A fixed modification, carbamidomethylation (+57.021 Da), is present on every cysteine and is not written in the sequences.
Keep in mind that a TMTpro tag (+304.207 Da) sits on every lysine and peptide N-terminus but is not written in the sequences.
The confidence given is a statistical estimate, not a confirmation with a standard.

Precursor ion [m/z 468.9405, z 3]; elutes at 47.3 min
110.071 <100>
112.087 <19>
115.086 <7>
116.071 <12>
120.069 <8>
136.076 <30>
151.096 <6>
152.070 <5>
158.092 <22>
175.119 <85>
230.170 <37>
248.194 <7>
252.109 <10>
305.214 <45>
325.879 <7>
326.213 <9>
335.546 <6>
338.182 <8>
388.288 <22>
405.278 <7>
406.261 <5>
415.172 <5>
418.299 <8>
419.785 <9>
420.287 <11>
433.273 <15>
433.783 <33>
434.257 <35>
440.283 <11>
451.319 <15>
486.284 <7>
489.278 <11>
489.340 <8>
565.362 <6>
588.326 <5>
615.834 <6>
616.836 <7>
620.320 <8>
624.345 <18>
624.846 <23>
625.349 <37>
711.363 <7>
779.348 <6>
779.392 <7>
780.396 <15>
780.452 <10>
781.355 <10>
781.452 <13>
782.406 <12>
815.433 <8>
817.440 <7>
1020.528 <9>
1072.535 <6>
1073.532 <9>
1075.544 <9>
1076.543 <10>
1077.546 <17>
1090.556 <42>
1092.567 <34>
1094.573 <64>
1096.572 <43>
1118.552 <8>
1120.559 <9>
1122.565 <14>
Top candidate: EYGGSKR
Assignment confidence: fairly high, 85%
Competing matches: none found
Modified residues: only the fixed ones | Explained intensity: 24% | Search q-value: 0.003 | Measured neutral mass: 1403.800 Da | Stretches of unproven order: Y2-G4, S5-K6
Peak annotations: imm. R-NH3 = 112.087, imm. Y = 136.076, y1-NH3 = 158.092, y1 = 175.119, whole tag = 305.214, a1 = 406.261, b1 = 434.257, y6^2+ = 486.284, b4 = 711.363, b5-H2O = 780.396

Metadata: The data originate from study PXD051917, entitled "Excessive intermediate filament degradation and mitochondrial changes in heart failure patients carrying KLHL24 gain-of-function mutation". Sample from Homo sapiens. Digestion was done with trypsin. Data were collected with HCD fragmentation on Orbitrap Exploris 480.